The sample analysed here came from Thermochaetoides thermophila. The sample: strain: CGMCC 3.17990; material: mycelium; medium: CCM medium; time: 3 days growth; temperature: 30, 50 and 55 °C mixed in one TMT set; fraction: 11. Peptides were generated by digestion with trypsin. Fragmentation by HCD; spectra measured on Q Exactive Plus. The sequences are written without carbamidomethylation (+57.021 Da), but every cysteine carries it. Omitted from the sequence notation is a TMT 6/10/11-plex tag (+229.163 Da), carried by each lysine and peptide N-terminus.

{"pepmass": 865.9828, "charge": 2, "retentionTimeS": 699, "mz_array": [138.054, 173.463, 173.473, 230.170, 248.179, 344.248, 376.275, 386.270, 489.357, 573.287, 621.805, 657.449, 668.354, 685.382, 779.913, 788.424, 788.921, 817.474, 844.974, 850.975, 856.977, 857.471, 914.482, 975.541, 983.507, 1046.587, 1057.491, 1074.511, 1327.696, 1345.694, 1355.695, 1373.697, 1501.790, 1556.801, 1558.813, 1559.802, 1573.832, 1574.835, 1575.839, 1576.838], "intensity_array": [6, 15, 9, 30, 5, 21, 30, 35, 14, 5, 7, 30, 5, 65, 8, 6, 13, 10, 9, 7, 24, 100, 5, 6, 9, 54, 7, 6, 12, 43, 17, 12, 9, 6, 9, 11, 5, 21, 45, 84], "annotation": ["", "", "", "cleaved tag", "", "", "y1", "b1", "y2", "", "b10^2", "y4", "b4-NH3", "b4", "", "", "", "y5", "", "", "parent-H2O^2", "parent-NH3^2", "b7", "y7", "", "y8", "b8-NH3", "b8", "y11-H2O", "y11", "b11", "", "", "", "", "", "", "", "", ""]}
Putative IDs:
* RPSDASACPALK - secure, 99%
Mods: only the fixed ones
Theoretical neutral mass: 1729.9551 Da
Precursor mass error: -2.3 ppm
Explained intensity: 61%
Cleavages seen: 7 of 11
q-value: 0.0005
From protein: Uncharacterized protein (CTHT_0019290, G0S315)
Protein's organism: Chaetomium thermophilum
Precursor neutral mass: 1729.951 Da
Order not shown by the fragments: P2-D4, S6-A7, P9-A10